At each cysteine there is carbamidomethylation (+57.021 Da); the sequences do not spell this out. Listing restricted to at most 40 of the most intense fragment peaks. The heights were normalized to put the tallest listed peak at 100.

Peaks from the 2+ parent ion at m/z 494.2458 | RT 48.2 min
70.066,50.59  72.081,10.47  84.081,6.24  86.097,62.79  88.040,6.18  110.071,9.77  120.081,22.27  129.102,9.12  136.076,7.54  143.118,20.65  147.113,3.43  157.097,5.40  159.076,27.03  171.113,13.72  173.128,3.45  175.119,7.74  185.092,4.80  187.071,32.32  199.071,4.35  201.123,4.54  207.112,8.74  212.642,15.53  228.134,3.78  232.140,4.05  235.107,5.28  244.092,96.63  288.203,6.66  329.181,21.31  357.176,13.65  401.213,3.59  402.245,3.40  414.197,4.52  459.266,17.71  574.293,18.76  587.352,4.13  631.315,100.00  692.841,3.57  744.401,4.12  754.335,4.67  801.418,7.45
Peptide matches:
#1 DAGLGN[Deamidated]GGLGR (prob. 0.99)
Modified residues: deamidation on N6 | Calculated monoisotopic mass: 986.4781 Da | Share of listed intensity explained: 71% | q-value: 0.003
Annotated peaks: {"175.12": "y1", "232.14": "y2", "402.25": "y4", "459.27": "y5", "574.29": "y6", "631.32": "y7", "744.40": "y8", "801.42": "y9", "401.21": "y9++", "187.07": "b2", "244.09": "b3", "357.18": "b4", "414.20": "b5", "88.04": "a1", "159.08": "a2", "329.18": "a4", "143.12": "int. GL-CO", "171.11": "int. GL", "228.13": "int. GLG", "86.10": "immonium L/I"}

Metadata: Sample organism: Cryptococcus neoformans VNI. Recorded for this sample: strain: clinical isolate 2807 (VNI); material: cytoplasmic protein extract of yeast cells; medium: minimal medium. For digestion, trypsin was used. Instrument of acquisition: Q Exactive HF.